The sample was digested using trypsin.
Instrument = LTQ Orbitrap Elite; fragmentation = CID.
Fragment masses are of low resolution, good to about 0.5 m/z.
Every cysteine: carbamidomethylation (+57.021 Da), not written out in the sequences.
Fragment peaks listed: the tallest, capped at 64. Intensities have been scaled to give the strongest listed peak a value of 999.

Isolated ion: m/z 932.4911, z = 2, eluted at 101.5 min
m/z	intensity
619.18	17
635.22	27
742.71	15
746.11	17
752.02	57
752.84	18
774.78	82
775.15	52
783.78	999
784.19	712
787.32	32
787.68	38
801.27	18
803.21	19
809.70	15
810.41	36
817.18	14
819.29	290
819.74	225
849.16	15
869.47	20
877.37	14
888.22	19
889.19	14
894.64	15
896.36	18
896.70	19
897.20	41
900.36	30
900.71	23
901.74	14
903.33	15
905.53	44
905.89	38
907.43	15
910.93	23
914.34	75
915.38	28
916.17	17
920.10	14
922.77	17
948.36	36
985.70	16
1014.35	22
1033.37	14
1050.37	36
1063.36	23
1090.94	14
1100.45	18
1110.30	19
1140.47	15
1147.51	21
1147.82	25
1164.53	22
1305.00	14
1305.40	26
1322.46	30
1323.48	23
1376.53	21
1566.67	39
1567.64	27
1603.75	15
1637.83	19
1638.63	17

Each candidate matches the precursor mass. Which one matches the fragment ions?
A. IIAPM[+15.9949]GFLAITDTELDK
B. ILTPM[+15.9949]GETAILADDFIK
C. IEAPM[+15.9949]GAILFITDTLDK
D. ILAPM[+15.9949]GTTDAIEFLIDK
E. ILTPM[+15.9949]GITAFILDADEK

Which one? D, ILAPM[+15.9949]GTTDAIEFLIDK. The b and y ion matches total 6 for A, 2 for B, 0 for C, 14 for D and 5 for E.

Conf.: confident
Ion assignments:
635.22	y5
948.36	y8
1063.36	y9
1164.53	y10
1322.46	y12
1566.67	y14
783.78	y14²⁺
819.29	y15²⁺
1376.53	b13
1147.51	y10-NH3
1305.40	y12-NH3
774.78	y14-H2O²⁺
1323.48	y12 13C
1567.64	y14 13C